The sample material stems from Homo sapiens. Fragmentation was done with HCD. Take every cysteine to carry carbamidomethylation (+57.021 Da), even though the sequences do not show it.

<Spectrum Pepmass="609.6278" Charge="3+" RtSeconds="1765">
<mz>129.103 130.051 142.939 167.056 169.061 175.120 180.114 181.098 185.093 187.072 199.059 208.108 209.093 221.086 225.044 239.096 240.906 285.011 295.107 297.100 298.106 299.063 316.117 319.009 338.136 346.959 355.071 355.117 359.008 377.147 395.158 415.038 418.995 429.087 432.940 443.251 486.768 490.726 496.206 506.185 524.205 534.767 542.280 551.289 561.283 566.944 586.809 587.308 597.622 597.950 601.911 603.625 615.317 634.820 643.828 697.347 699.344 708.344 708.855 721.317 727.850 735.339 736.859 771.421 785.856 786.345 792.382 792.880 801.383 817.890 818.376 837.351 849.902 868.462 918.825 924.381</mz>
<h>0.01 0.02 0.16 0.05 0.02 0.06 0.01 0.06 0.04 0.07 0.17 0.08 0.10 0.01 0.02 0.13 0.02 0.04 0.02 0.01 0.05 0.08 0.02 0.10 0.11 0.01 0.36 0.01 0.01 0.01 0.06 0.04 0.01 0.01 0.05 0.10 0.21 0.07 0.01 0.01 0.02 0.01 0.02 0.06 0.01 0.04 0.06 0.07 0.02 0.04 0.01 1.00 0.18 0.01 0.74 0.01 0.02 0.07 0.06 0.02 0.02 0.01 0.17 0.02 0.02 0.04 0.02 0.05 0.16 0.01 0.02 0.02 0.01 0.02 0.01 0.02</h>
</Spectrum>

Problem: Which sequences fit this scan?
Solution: QPEGEGGAESPGAESLRVG
Reliability: very likely, 90%

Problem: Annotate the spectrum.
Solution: 443.251 = y9++, 486.768 = y10++, 551.289 = y11++, 586.809 = y12++, 615.317 = y13++, 643.828 = y14++, 708.344 = y15++, 736.859 = y16++, 801.383 = y17++, 849.902 = y18++, 566.944 = y18+++, 771.421 = y8-NH3, 868.462 = y9-NH3, 542.280 = y11-H2O++, 634.820 = y14-H2O++, 699.344 = y15-H2O++, 727.850 = y16-H2O++, 792.382 = y17-H2O++, 792.880 = y17-NH3++, 208.108 = b2-H2O, 209.093 = b2-NH3, 338.136 = b3-NH3, 395.158 = b4-NH3, 524.205 = b5-NH3, 837.351 = b9-H2O, 924.381 = b10-H2O, 817.890 = b17-H2O++, 818.376 = b17-NH3++, 603.625 = p-H2O+++, 169.061 = internal EG-H2O, 185.093 = internal SP, 187.072 = internal EG, 298.106 = internal EGE-H2O, 316.117 = internal EGE, 587.308 = y12++ iso1